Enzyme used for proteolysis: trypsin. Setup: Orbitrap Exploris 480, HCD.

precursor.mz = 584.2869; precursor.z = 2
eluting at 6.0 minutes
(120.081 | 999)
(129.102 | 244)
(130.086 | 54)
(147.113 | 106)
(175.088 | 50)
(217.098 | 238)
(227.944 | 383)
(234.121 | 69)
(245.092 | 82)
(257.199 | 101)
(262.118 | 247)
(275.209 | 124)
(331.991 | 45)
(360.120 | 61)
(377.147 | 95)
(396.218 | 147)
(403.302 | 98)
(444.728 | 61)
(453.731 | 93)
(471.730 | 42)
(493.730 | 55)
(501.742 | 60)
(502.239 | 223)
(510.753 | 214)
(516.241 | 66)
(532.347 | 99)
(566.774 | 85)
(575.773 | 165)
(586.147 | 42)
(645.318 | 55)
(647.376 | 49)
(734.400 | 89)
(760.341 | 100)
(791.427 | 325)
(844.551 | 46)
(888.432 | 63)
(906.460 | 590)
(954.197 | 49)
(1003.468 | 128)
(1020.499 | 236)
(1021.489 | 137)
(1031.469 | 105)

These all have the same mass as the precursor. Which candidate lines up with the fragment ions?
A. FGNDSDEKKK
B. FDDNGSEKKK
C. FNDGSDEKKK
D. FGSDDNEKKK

Best fit: C
Matched b and y ion counts: 8 for A, 6 for B, 14 for C and 6 for D.

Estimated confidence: near certain
Fragment ions: 120.081 [immonium F], 906.460 [y8], 791.427 [y7], 262.118 [b2], 129.102 [y1-H2O], 1020.499 [y9], 502.239 [y9-NH3++], 510.753 [y9++], 575.773 [precursor-NH3++], 396.218 [y7++], 275.209 [y2], 147.113 [y1], 257.199 [y2-H2O], 532.347 [y4], 403.302 [y3], 377.147 [b3], 453.731 [y8++], 734.400 [y6], 245.092 [b2-NH3], 234.121 [a2], 444.728 [y8-H2O++], 360.120 [b3-NH3], 501.742 [y9-H2O++], 130.086 [y1-NH3], 647.376 [y5]